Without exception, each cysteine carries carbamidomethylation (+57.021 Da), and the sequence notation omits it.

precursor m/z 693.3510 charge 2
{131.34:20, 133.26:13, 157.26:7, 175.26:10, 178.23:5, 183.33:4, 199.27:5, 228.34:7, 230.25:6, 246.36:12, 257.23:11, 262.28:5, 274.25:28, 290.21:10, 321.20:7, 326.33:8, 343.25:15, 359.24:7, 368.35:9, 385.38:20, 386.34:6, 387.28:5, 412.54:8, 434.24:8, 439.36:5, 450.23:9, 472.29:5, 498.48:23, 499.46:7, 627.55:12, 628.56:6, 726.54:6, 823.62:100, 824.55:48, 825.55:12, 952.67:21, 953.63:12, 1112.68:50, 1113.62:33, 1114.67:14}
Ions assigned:
* 157.26 = y1-H2O
* 175.26 = y1
* 246.36 = a2
* 257.23 = b2-NH3
* 274.25 = b2
* 368.35 = y3-NH3
* 385.38 = y3
* 386.34 = y3 M+1
* 412.54 = y7(2+)
* 434.24 = b3
* 498.48 = y4
* 499.46 = y4 M+1
* 627.55 = y5
* 628.56 = y5 M+1
* 726.54 = y6
* 823.62 = y7
* 824.55 = y7 M+1
* 952.67 = y8
* 953.63 = y8 M+1
* 1112.68 = y9
* 1113.62 = y9 M+1
Ranking:
  LCCEPVELPIR - 99%
Molecular formula: C59H100N16O18S2
Calculated mass: 1384.6843 Da
Precursor mass error: +2.3 ppm
Protein: Uncharacterized protein (Tb09.160.3050, Q38F97)
Stretches of unproven order: L1-C2, P9-I10

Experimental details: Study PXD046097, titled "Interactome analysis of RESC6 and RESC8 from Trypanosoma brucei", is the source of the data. Organism(s): Trypanosoma brucei. Recorded for this sample: strain: procyclic form 29-13; material: mitochondrial extract; extract: streptavidin pulldown of biotinylated proteins; genotype: RESC8-TurboID, RESC14 RNAi. Digested with trypsin. The instrument was Orbitrap Fusion Lumos, and the fragmentation method was HCD. Expect fragment mass errors of up to 0.5 m/z.